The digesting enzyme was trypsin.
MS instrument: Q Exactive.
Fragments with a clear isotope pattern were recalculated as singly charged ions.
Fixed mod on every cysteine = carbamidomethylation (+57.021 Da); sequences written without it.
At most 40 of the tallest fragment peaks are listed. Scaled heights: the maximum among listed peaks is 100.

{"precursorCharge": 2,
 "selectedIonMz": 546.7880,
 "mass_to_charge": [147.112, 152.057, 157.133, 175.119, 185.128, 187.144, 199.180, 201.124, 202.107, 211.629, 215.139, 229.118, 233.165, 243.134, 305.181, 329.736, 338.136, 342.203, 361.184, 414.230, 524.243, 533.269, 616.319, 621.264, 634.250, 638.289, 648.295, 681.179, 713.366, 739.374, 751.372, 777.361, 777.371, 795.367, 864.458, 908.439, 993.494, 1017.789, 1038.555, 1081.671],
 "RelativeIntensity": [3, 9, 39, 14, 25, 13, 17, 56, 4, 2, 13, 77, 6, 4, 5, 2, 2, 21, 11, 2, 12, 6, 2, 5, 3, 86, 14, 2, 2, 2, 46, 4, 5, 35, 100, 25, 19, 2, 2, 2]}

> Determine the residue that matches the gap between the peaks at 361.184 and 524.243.
Spacing 163.059 -> tyrosine (Y), residue mass 163.063.

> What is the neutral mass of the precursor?
By the relation M = (m/z − 1.00728) × 2, M is 1091.561 Da.

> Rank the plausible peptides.
VELINYGER
Est. probability: 99%

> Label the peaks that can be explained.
{"175.119": "y1", "201.124": "a2", "215.139": "int(EL-CO)", "229.118": "b2", "243.134": "int(EL)", "342.203": "b3", "361.184": "y3", "524.243": "y4", "621.264": "y5-NH3", "638.289": "y5", "751.372": "y6", "864.458": "y7", "993.494": "y8"}

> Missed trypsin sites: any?
No, none.

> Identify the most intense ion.
You are looking at y7 at m/z 864.458, which corresponds to the last 7 residues (LINYGER), charge 1+.